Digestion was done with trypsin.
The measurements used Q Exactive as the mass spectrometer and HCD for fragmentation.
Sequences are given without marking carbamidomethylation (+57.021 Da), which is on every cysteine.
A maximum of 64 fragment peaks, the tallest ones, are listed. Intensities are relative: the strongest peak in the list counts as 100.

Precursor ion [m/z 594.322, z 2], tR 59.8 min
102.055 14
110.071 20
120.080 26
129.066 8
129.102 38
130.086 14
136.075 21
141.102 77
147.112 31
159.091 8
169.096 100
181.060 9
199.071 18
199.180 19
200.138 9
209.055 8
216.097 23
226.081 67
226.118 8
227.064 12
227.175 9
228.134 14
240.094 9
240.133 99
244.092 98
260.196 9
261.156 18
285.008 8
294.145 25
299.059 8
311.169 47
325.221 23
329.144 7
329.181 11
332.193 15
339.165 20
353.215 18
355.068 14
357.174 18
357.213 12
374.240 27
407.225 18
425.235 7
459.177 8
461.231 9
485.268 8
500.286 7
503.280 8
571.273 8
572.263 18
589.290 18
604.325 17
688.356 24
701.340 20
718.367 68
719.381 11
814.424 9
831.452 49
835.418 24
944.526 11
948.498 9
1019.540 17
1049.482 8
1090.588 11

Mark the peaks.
{"immonium E": 102.055, "immonium F": 120.080, "y1-H2O": 129.102, "y1-NH3": 130.086, "a2": 141.102, "y1": 147.112, "b2": 169.096, "b3": 240.133, "y2": 261.156, "a4": 325.221, "int. QEA": 329.144, "y3": 332.193, "int. VQE-H2O": 339.165, "b4": 353.215, "int. VQE": 357.174, "y4": 461.231, "b5": 500.286, "y5-H2O": 571.273, "y5-NH3": 572.263, "y5": 589.290, "y6": 688.356, "y7": 835.418, "y8": 948.498, "y9": 1019.540, "y10": 1090.588}

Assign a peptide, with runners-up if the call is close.
PAALFVQEANK (99%)